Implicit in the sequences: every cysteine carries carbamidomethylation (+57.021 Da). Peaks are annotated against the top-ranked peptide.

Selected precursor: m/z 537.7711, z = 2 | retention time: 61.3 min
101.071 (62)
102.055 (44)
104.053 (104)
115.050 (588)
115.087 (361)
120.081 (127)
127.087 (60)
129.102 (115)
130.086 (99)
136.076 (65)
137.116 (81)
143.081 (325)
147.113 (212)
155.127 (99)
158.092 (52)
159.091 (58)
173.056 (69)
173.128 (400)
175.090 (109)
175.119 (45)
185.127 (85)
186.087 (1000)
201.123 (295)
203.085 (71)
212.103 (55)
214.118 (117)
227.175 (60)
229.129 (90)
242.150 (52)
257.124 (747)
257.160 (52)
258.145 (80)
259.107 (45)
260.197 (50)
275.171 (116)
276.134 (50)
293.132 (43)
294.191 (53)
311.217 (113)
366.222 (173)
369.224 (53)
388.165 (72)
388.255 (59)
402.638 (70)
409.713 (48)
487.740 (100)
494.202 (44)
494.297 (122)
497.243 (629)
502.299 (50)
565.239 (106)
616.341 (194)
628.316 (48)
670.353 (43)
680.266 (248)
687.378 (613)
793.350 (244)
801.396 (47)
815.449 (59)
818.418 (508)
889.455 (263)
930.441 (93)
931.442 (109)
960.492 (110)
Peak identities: 147.113 y(1) +K, 275.171 y(2) +Q, 388.255 y(3) +L, 502.299 y(4) +N, 616.341 y(5) +N, 687.378 y(6) +A, 818.418 y(7) +M, 409.713 y(7)++, 889.455 y(8) +A, 960.492 y(9) +A, 115.050 b(1) +[Carbamyl]-A, 186.087 b(2) +A, 257.124 b(3) +A, 388.165 b(4) +M, 129.102 y(1)-H2O, 130.086 y(1)-NH3, 257.160 y(2)-H2O, 258.145 y(2)-NH3, 670.353 y(6)-NH3, 801.396 y(7)-NH3, 158.092 a(2), 229.129 a(3), 115.087 int. AA-CO, 143.081 int. AA, 175.090 int. AM-CO, 203.085 int. AM, 242.150 int. LQ, 101.071 Q immonium, 104.053 M immonium
ID: [Carbamyl]-AAAMANNLQK
Conf.: near certain
Mods: carbamylation on the N-terminus
Formula: C43H75N15O15S
Protein match: RNA-binding protein 39 (RBM39, Q14498)
Residues: 235-244
Residues the ladder does not order: none

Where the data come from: The sample was sourced from Homo sapiens. Conditions of this sample: material: cells; strain: 143B.TK- and its rho0 derivative (mixed); method: SILAC labelling, Q Exactive; silac mix: rho0 cells versus parental 143B.TK- cells. Digest: trypsin. Peptide fragmentation: HCD.